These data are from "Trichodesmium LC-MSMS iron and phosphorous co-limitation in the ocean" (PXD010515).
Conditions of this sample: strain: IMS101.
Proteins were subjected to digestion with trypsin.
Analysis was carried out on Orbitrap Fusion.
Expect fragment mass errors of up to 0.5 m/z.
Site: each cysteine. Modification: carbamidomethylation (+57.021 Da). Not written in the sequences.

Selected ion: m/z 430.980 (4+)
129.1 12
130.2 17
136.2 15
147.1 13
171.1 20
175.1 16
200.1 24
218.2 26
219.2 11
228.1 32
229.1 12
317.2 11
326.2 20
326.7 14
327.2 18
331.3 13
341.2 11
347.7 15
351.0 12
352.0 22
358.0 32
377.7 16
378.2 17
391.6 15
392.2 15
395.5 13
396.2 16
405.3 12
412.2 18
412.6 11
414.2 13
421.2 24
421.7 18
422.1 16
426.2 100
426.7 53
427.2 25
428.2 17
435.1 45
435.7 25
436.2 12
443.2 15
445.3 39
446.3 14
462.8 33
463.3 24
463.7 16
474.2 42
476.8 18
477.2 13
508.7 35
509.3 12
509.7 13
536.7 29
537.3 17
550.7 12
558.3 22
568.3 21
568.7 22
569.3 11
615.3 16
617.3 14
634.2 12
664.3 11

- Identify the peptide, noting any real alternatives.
  RRPGPSMSM[Oxidation]FLNIAK (strong); or RRPGPSM[Oxidation]SMFLNIAK (very weak)
These differ only in where the modification sits.

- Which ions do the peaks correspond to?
  b8(2+) (435.1), y4 (445.3), b9(2+) (508.7), y2 (218.2), y5 (558.3), y4+i (446.3), y3 (331.3), y1 (147.1), a1 or y1-18 (129.1)

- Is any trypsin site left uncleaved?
  1 missed: after R1.